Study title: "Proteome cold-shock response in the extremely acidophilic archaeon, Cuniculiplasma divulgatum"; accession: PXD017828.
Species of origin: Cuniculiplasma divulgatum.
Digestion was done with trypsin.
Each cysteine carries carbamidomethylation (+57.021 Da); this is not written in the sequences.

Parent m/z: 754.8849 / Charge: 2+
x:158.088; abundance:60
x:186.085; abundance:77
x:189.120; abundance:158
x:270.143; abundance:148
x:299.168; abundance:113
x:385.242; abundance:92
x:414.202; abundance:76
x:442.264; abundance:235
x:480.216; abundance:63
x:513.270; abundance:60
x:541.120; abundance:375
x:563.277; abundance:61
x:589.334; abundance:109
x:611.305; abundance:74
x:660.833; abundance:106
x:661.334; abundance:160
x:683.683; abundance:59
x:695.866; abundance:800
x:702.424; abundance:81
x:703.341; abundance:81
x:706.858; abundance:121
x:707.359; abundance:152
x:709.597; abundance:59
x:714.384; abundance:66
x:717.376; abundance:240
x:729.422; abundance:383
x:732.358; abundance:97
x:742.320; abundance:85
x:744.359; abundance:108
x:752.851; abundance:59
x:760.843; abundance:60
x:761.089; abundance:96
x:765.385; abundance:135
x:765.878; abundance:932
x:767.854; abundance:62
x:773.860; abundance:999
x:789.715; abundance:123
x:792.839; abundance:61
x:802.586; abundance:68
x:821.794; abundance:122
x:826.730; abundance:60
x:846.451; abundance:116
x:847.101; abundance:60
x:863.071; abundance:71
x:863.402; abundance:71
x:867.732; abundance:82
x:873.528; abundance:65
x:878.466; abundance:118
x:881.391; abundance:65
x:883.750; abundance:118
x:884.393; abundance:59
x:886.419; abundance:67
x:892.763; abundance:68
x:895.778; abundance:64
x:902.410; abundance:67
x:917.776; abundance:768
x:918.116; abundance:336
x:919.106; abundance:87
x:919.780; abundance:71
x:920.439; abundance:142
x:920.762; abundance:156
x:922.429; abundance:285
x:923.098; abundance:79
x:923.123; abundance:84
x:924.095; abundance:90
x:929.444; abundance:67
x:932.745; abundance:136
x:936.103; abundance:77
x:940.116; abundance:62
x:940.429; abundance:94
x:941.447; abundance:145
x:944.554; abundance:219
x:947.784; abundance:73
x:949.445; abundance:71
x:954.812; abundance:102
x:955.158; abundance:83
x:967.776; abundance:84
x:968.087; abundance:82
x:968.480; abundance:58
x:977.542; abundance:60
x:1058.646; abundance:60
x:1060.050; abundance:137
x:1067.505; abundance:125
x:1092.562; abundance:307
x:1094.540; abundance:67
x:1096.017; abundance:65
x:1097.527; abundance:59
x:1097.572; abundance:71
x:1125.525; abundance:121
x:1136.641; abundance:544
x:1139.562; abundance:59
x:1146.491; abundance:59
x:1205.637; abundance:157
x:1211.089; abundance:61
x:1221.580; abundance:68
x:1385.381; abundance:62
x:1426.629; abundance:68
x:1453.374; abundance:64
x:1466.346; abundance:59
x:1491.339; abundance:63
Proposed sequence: SSIFQDEIFGPVLG
Posterior probability: 0.90
Could also be: none in contention
Molecular formula: C70H105N15O22 | Theoretical neutral mass: 1507.7559 Da | Error: -0.4 ppm | Intensity explained: 9% | Cleavages seen: 7 of 13 | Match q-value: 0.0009 | Precursor neutral mass: 1507.755 Da | Stretches of unproven order: S1-Q5, D6-E7, L13-G14
Marked peaks: 189.120 y2 +LG, 385.242 y4 +PV, 442.264 y5 +G, 589.334 y6 +F, 702.424 y7 +I, 563.277 b5, 920.439 b8 +DEI, 1067.505 b9 +F, 1221.580 b11 +GP, 270.143 b3-H2O, 902.410 b8-H2O